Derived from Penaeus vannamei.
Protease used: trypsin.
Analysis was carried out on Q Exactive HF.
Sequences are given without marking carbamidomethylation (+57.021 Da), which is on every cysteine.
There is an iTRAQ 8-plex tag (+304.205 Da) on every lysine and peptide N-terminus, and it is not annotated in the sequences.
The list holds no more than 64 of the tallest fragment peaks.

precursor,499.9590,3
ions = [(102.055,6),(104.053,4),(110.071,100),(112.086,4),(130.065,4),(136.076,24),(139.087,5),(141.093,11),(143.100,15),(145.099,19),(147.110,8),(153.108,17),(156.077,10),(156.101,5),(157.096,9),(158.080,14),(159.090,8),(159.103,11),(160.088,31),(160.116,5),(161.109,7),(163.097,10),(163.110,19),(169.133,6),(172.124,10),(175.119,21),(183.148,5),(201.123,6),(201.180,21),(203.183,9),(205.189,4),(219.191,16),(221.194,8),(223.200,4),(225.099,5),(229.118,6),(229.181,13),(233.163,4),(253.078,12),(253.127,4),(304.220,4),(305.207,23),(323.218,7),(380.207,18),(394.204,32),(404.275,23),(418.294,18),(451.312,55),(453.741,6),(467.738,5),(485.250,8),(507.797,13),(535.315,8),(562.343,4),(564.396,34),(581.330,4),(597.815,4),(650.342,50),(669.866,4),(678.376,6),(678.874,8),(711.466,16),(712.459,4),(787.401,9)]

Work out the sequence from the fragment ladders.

Precursor (3+) at m/z 499.9590: neutral mass 1496.855 Da.

y fragments, read from the C-terminus, starting with one water and one proton (19.018):
y1 451.312: +432.294 = K(+304.21)
y2 564.396: +113.084 = L/I
y3 711.466: +147.070 = F
The whole peptide (MH+) lies 786.40 above the last y ion, matching an unread stretch

b ladder from the N-terminus, baseline proton = 1.007:
b1 404.275: +403.268 = V with the terminal +304.21
b2 535.315: +131.040 = M
b3 650.342: +115.027 = D
b4 787.401: +137.059 = H
From the final b ion to the whole peptide (MH+ minus water): 692.45 = an unread stretch

Calculated mass 1496.863 Da; matched peptide VMDHFIK. The mass differences alone cannot distinguish L from I.

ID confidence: high, 99%
Interpreted peaks:
451.312 → y1
564.396 → y2
711.466 → y3
404.275 → b1
535.315 → b2
650.342 → b3
787.401 → b4
394.204 → b4^2
467.738 → b5^2
104.053 → imm(M)
110.071 → imm(H)
305.207 → whole tag